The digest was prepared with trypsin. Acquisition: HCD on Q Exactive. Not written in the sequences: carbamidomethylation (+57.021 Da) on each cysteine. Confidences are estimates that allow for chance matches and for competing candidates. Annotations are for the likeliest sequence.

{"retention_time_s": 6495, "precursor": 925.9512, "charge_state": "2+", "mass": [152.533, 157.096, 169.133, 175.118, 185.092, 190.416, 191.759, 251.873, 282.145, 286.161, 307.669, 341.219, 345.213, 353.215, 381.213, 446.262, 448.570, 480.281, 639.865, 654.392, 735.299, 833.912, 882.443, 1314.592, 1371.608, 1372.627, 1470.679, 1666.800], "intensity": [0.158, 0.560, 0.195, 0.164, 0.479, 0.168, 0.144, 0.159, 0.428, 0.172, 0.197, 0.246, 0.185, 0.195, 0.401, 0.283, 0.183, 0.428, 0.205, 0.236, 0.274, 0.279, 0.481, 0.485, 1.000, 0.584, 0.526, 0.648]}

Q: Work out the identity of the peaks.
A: 345.213 y3 +PTK; 446.262 y4 +T; 1314.592 y11; 1371.608 y12 +G; 1470.679 y13 +V; 1666.800 y15 +PV; 833.912 y15^2; 882.443 y16^2 +P; 185.092 b2 +SP; 282.145 b3 +P; 381.213 b4 +V; 480.281 b5 +V; 157.096 a2; 353.215 a4

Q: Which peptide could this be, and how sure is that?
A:
- SPPVVGPCYYGIDTPTK | 99%

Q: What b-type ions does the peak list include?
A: b2, b3, b4 and b5.